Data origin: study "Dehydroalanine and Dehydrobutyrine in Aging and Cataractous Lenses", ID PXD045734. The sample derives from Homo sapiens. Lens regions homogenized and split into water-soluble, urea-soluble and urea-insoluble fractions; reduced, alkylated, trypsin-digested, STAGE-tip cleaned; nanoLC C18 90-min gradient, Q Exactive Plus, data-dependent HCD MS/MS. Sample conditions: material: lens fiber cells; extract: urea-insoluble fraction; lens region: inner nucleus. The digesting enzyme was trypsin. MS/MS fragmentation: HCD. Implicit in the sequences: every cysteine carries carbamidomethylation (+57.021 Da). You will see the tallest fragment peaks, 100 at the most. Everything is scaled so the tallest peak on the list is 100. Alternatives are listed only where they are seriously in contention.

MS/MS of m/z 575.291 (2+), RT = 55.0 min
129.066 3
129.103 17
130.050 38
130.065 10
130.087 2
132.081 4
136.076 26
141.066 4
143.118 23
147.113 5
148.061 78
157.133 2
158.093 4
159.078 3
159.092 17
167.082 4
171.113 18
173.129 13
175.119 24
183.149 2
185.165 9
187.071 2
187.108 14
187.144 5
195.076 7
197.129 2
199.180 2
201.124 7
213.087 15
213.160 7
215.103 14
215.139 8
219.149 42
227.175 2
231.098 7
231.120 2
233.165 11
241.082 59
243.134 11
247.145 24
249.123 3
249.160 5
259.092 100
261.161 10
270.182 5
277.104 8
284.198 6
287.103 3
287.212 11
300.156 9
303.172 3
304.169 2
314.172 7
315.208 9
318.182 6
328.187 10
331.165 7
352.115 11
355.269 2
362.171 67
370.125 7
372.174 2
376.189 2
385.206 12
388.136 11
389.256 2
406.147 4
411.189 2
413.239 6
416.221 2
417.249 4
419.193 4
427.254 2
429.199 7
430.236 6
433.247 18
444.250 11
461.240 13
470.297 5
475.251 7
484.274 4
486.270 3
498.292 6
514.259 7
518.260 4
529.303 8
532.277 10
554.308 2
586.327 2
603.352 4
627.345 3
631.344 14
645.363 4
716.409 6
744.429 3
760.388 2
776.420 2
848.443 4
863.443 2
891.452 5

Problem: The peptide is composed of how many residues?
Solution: The peptide is 10 residues long.

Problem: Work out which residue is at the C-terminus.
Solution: Glutamate, E.

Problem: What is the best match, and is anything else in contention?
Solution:
* FVDVLGLEEE 0.99

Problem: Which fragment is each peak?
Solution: {"130.05": "y1-H2O", "148.06": "y1", "219.15": "a2", "247.15": "b2", "259.09": "y2-H2O", "270.18": "internal VLG", "277.10": "y2", "284.20": "internal LGL", "300.16": "internal GLE", "314.17": "internal VDV", "328.19": "internal DVL", "362.17": "b3", "372.17": "internal LEE", "385.21": "internal DVLG", "388.14": "y3-H2O", "406.15": "y3", "413.24": "internal LGLE", "427.25": "internal VDVL", "429.20": "internal GLEE", "433.25": "a4", "461.24": "b4", "603.35": "a6", "631.34": "b6", "744.43": "b7"}